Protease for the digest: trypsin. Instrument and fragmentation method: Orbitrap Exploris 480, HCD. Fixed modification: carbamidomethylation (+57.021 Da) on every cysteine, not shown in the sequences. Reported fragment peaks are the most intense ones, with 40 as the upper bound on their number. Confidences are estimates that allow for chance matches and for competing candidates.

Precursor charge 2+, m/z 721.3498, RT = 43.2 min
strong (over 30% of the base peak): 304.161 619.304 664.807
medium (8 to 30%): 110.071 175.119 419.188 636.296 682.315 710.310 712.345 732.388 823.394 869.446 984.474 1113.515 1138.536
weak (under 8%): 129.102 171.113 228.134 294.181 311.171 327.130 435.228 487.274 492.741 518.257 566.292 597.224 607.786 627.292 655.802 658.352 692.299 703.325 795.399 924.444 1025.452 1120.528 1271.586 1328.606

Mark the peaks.
y1 at 175.12; y2 at 304.16; y3 at 419.19; y4 at 518.26; y5 at 619.30; y6 at 732.39; y7 at 869.45; y7(2+) at 435.23; y8 at 984.47; y8(2+) at 492.74; y9 at 1113.52; y10(2+) at 607.79; y11 at 1271.59; y11(2+) at 636.30; y12 at 1328.61; y12(2+) at 664.81; b2 at 171.11; b3 at 228.13; b7 at 710.31; b8 at 823.39; b9 at 924.44; b11 at 1138.54; y11-H2O(2+) at 627.29; y12-H2O(2+) at 655.80; b4-H2O at 311.17; b7-H2O at 692.30; b11-H2O at 1120.53; a7 at 682.32; a8 at 795.40; parent-H2O(2+) at 712.35; imm(H) at 110.07

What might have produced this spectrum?
IGGTEDHITVDER 0.99

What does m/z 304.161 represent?
Assignment for m/z 304.161: y2, i.e. the last 2 residues (ER), charge 1+.

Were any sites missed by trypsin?
None were missed.

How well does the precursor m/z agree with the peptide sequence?
Calculated m/z: 721.3495; error: +0.4 ppm.

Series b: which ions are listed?
b2, b3, b7, b8, b9 and b11.